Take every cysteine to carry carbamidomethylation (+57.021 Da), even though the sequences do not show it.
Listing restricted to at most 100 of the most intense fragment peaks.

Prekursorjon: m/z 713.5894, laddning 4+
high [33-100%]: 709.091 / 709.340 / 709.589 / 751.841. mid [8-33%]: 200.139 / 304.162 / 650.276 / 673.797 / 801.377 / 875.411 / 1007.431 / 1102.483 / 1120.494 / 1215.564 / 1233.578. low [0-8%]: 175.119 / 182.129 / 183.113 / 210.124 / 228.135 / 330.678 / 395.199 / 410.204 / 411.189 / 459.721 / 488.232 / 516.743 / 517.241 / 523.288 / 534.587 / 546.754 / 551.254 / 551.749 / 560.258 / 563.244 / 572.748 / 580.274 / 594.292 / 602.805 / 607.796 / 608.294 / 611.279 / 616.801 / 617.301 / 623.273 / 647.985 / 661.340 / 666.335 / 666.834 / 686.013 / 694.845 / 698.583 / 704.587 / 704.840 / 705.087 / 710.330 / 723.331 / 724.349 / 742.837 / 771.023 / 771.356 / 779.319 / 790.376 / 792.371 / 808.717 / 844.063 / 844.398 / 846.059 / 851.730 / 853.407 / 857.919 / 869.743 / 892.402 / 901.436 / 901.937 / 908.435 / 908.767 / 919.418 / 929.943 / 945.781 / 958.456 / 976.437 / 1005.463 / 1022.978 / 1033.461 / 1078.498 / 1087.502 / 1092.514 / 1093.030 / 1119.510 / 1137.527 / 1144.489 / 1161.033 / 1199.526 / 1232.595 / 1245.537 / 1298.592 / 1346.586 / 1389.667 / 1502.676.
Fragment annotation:
* 709.34 = parent-NH3^4+
* 709.59 = parent-NH3^4+ iso1
* 751.84 = y14^2+
* 709.09 = parent-H2O^4+
* 801.38 = y15^2+
* 875.41 = y25^3+
* 1120.49 = b11-NH3
* 304.16 = y2
* 1233.58 = b12-NH3
* 1007.43 = y9
* 673.80 = y12^2+
* 200.14 = a2
* 650.28 = y6
* 958.46 = y19^2+
* 892.40 = y8
* 723.33 = y13^2+
* 771.36 = y22^3+ iso1
* 1144.49 = y10
* 779.32 = y7
* 908.77 = y26^3+ iso1
* 572.75 = y10^2+
* 1022.98 = y20^2+
* 1033.46 = b10-NH3
* 857.92 = y16^2+
* 808.72 = y23^3+
* 1087.50 = y21^2+
* 459.72 = b8-H2O^2+
* 560.26 = b11-H2O^2+
* 623.27 = y11^2+
* 742.84 = y14-H2O^2+
* 395.20 = b7-H2O^2+
* 771.02 = y22^3+
* 1346.59 = y12
* 563.24 = y5
* 919.42 = b8-NH3
* 617.30 = b12-H2O^2+ iso1
* 616.80 = b12-H2O^2+
* 1245.54 = y11
* 851.73 = y24^3+
* 228.14 = b2
* 901.94 = y17^2+ iso1
* 908.44 = y26^3+
* 330.68 = b6-H2O^2+
* 694.85 = b14-H2O^2+
* 929.94 = y18^2+
* 792.37 = y15-H2O^2+
* 666.83 = b13-NH3^2+
* 1502.68 = y14
* 410.20 = b4-H2O
* 1093.03 = b21-NH3^2+
* 790.38 = b7-NH3
* 1119.51 = b11-H2O
* 523.29 = b5-H2O
* 1137.53 = b11
* 411.19 = b4-NH3
* 210.12 = b2-H2O
* 901.44 = y17^2+
* 666.34 = b13-H2O^2+
* 1389.67 = b14-NH3
* 517.24 = b10-H2O^2+ iso1
* 488.23 = b9-H2O^2+
* 1232.60 = b12-H2O
* 175.12 = y1
* 534.59 = y15^3+
* 976.44 = b9-NH3
* 1078.50 = y21-H2O^2+
* 516.74 = b10-H2O^2+
Sequence: QVAELHEEGGSLVGVTTHDLESGSDER
ID confidence: firm
Elemental formula: C117H187N35O48
Theoretical neutral mass: 2850.3268 Da
Mass error: +0.6 ppm
Bond coverage: 24 of 26
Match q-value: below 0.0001
Taxon: Ferrimicrobium acidiphilum
Observed mass: 2850.328 Da
Order not fixed by the main ion series: G23-D25

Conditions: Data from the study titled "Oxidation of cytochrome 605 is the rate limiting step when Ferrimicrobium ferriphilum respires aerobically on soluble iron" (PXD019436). Sample from Ferrimicrobium acidiphilum DSM 19497. Experimental condition: strain: DSM 19497; material: cells. Proteolytic enzyme: trypsin. MS/MS on Orbitrap Fusion, fragmentation by HCD.